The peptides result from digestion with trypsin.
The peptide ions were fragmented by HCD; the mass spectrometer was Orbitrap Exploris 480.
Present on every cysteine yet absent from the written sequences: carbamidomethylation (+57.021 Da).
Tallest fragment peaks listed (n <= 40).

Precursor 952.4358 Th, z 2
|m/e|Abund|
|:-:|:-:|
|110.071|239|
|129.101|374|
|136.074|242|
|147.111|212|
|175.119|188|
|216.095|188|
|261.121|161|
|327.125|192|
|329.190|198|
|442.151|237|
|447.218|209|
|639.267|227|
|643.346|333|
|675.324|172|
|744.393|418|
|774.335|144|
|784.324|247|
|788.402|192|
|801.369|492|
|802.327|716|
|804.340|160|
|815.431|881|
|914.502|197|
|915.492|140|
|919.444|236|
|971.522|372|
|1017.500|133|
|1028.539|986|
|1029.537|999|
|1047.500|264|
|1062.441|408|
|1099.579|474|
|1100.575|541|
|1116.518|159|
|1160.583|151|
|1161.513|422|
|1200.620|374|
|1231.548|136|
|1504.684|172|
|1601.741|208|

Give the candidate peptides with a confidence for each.
1. TSNPGGDDIQMLEVNGEK 99%

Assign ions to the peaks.
y1+ 147.111
y4+ 447.218
y6+ 675.324
y7+ 788.402
y8+ 919.444
y9+ 1047.500
y10+ 1160.583
y14+ 1504.684
y15+ 1601.741
y15++ 801.369
y1-H2O+ 129.101